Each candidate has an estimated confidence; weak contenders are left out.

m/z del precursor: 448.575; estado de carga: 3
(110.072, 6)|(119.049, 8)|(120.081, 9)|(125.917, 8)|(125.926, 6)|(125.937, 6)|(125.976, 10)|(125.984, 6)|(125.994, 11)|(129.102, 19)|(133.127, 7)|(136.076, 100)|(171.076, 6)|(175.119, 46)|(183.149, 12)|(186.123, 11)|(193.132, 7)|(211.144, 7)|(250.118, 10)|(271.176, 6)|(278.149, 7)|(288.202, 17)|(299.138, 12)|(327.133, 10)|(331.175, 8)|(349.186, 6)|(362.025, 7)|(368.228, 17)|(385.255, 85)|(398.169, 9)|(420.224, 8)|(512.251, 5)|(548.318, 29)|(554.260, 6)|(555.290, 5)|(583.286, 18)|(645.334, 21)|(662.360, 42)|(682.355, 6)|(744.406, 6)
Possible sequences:
#1 GKYYAVNYPLR	99%
Calculated mass: 1342.7034 Da
Intensity explained: 78%
Bonds covered: 9 of 10
Protein match: Histone deacetylase 1 (HDAC1, Q13547)
Residues: 219-229
Order not fixed by the main ion series: G1-K2
Annotation: immonium Y at 136.076; y1 at 175.119; internal PL-CO at 183.149; b2 at 186.123; y3++ at 193.132; internal PL at 211.144; y2-NH3 at 271.176; y2 at 288.202; internal YY-CO at 299.138; internal YY at 327.133; b3-H2O at 331.175; b3 at 349.186; y3-NH3 at 368.228; y3 at 385.255; internal YYA at 398.169; b4 at 512.251; y4 at 548.318; a5 at 555.290; b5 at 583.286; y5-NH3 at 645.334; y5 at 662.360; b6 at 682.355; y6-NH3 at 744.406

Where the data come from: The sample analysed here came from Homo sapiens. Proteins were proteolysed with trypsin. How were the ions fragmented? By HCD.